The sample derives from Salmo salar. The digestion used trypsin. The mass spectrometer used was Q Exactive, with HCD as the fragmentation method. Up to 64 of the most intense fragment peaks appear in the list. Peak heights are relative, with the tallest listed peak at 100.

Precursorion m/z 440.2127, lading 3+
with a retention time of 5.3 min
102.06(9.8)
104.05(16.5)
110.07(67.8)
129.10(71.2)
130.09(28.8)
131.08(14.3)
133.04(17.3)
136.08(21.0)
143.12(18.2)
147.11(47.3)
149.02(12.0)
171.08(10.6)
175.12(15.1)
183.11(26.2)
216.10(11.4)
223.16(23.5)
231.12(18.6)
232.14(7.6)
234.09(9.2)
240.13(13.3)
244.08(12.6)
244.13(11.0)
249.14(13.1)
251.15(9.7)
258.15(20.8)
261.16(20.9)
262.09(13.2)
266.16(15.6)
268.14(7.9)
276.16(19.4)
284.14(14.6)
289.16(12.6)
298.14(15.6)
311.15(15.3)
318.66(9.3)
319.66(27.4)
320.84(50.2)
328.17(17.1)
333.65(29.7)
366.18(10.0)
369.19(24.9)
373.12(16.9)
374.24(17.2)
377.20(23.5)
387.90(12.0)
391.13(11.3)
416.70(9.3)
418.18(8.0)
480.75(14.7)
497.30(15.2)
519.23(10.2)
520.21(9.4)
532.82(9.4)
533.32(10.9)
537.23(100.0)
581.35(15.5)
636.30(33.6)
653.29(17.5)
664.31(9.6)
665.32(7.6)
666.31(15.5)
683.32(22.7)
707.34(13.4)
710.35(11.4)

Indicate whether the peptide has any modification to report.
Yep: carbamidomethylation on C8.

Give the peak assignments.
147.11 -> y1 | 276.16 -> y2 | 377.20 -> y3 | 537.23 -> y4 | 636.30 -> y5 | 318.66 -> y5++ | 707.34 -> y6 | 266.16 -> b2 | 683.32 -> b6 | 129.10 -> y1-H2O | 130.09 -> y1-NH3 | 258.15 -> y2-H2O | 519.23 -> y4-H2O | 520.21 -> y4-NH3 | 249.14 -> b2-NH3 | 298.14 -> b5-NH3++ | 665.32 -> b6-H2O | 666.31 -> b6-NH3 | 333.65 -> b6-NH3++ | 216.10 -> int. TN | 234.09 -> int. C[Carbamidomethyl]T-CO | 244.08 -> int. C[Carbamidomethyl]T-H2O | 262.09 -> int. C[Carbamidomethyl]T | 373.12 -> int. C[Carbamidomethyl]TE-H2O | 391.13 -> int. C[Carbamidomethyl]TE | 418.18 -> int. MTNA | 102.06 -> Imm-E | 104.05 -> Imm-M | 110.07 -> Imm-H | 133.04 -> Imm-C(cam)

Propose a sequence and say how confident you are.
KHMTNAVC[Carbamidomethyl]TEK, firm, 99%